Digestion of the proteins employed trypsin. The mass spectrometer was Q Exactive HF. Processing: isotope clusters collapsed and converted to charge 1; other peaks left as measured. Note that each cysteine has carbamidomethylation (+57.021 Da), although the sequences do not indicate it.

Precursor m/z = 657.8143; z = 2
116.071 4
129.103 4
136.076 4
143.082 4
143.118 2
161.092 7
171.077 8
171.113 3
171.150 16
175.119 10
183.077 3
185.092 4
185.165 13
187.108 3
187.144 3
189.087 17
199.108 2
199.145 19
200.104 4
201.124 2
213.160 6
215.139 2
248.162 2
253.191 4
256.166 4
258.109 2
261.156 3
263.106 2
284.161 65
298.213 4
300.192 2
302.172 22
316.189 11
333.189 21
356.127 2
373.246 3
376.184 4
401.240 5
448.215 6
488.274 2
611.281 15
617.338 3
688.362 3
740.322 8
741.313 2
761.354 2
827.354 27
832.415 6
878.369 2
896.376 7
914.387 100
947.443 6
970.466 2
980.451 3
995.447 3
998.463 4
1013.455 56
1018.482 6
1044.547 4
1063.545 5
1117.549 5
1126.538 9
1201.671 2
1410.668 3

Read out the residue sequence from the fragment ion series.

With m/z 657.8143 and charge 2+, the precursor has a neutral mass of 1313.614 Da.

y ladder, starting at 19.018 for water plus a proton, read from the C-terminus:
y1 175.119: +156.101 = R
y3 333.189: +158.070 = a gap, perhaps A + S, or G + T
y4 448.215: +115.026 = D
y5 611.281: +163.066 = Y
y6 740.322: +129.041 = E
y7 827.354: +87.032 = S
y8 914.387: +87.033 = S
y9 1013.455: +99.068 = V
y10 1126.538: +113.083 = L/I
Difference between MH+ and the last y ion: 188.08 = a gap, perhaps S + T

b ladder from the N-terminus, baseline proton = 1.007:
b2 189.087: +188.080 = a gap, perhaps G + M, or S + T
b3 302.172: +113.085 = L/I
b4 401.240: +99.068 = V
b5 488.274: +87.034 = S

Partial sequence: (188.080 Da)LVSSEYD(158.070 Da)R. Mass does not tell L from I, so L stands for either.

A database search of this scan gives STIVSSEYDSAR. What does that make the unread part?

188.080 = ST (calculated 188.080)
158.070 = SA (calculated 158.069)
Its calculated mass is 1313.610 Da, and the precursor gives 1313.614.

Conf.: high, 99%
Interpreted peaks: {"175.119": "y1", "333.189": "y3", "448.215": "y4", "611.281": "y5", "740.322": "y6", "827.354": "y7", "914.387": "y8", "1013.455": "y9", "1126.538": "y10", "189.087": "b2", "302.172": "b3", "401.240": "b4", "488.274": "b5", "896.376": "y8-H2O", "995.447": "y9-H2O", "171.077": "b2-H2O", "284.161": "b3-H2O", "161.092": "a2", "373.246": "a4", "185.165": "internal IV-CO", "187.108": "internal VS", "187.144": "internal TI-CO", "213.160": "internal IV", "215.139": "internal TI", "300.192": "internal IVS", "136.076": "immonium Y"}